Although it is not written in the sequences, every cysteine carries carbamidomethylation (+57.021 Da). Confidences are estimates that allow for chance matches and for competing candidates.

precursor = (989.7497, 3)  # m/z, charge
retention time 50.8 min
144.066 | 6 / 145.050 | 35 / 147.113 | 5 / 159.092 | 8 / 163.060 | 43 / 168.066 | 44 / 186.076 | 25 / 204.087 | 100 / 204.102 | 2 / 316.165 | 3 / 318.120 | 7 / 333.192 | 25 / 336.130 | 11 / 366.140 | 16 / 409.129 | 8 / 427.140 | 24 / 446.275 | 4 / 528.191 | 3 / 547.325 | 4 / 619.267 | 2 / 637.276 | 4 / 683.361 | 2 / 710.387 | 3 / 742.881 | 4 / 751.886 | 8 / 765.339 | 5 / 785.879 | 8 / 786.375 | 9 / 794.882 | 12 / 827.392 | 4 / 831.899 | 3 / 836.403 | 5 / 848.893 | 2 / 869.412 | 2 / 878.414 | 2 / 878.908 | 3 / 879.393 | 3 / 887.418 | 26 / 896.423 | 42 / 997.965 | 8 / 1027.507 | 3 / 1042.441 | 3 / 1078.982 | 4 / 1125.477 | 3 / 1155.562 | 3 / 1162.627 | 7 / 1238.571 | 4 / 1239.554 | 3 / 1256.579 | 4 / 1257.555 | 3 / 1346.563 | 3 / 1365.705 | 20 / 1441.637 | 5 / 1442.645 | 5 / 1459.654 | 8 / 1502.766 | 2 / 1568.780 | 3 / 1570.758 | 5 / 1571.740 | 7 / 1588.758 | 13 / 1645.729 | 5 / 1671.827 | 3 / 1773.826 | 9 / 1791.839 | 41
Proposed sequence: ECHPIQN(HexNAc2Hex6)YTIWK
Assignment confidence: 90%
Mods: an N-glycan of composition HexNAc2Hex6 on N7 | Molecular formula: C124H191N21O60S | Theoretical neutral mass: 2966.2261 Da | Precursor mass error: +0.4 ppm | Intensity explained: 63% | Protein: Cathepsin Z (CTSZ, A0A9L0SA27) | Taxon: Equus caballus | Neutral mass: 2966.227 Da
Ion assignments: oxonium HexNAc fragment 144.066; y1 147.113; imm. W 159.092; oxonium HexNAc-2H2O 168.066; oxonium HexNAc-H2O 186.076; oxonium HexNAc 204.087; y2-NH3 316.165; y2 333.192; oxonium HexHexNAc 366.140; b3-H2O 409.129; b3 427.140; y3 446.275; oxonium Hex2HexNAc 528.191; y4 547.325; b5-H2O 619.267; b5 637.276; y5 710.387; b6 765.339; Y0++ 794.882; Y1++ 896.423; Y2++ 997.965; b8 1042.441; Y3++ 1078.982; b9-H2O 1125.477; y9 1162.627; b10-H2O 1238.571; b10-NH3 1239.554; b10 1256.579; b11 1442.645; Y0 1588.758; Y1 1791.839

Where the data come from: Sample species: Equus caballus. Proteins were digested with trypsin. Fragmentation mode: HCD.